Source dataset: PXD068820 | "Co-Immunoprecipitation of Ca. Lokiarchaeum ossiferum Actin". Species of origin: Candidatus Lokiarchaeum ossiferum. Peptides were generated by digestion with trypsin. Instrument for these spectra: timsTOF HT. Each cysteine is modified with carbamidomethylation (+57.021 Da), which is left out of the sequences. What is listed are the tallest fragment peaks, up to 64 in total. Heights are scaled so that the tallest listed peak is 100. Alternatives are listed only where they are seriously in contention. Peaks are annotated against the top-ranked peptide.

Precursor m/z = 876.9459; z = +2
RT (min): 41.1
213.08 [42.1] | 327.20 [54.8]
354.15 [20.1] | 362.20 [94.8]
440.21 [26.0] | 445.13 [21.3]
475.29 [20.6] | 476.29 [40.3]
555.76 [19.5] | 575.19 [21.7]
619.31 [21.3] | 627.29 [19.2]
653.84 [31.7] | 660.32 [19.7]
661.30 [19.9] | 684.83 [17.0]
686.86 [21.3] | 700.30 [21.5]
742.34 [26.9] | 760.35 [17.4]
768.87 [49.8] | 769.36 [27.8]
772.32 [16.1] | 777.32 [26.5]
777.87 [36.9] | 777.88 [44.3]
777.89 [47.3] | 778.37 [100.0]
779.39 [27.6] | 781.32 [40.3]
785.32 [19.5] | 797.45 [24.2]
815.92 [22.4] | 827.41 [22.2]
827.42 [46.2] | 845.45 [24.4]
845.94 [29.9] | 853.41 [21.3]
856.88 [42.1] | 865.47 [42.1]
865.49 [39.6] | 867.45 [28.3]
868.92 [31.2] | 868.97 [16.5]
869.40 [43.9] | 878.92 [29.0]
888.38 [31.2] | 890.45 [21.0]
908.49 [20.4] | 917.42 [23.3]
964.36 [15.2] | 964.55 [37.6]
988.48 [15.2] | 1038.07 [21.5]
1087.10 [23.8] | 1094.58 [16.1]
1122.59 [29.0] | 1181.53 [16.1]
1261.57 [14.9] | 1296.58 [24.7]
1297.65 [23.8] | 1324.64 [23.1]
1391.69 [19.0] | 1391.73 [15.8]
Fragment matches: 362.20 [y4] | 475.29 [y5] | 865.47 [y8] | 964.55 [y9] | 1297.65 [y12] | 777.88 [y14(2+)] | 827.41 [y15(2+)] | 327.20 [b3] | 660.32 [b6] | 1391.69 [b12] | 768.87 [y14-18(2+)] | 769.36 [y14-17(2+)] | 772.32 [b7-17] | 1261.57 [b11-17]
Top candidate: VVQEGM(+15.99)EVYQVIGSAK
Estimated confidence: very high, 99%
Not ruled out: none close
Mods: oxidation on M6 | Calculated monoisotopic mass: 1751.8764 Da | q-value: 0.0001 | Protein: Nascent polypeptide-associated complex protein (nac, A0ABY6HSE3) | Residues the ladder does not order: G5-M6, Y9-V11, G13-K16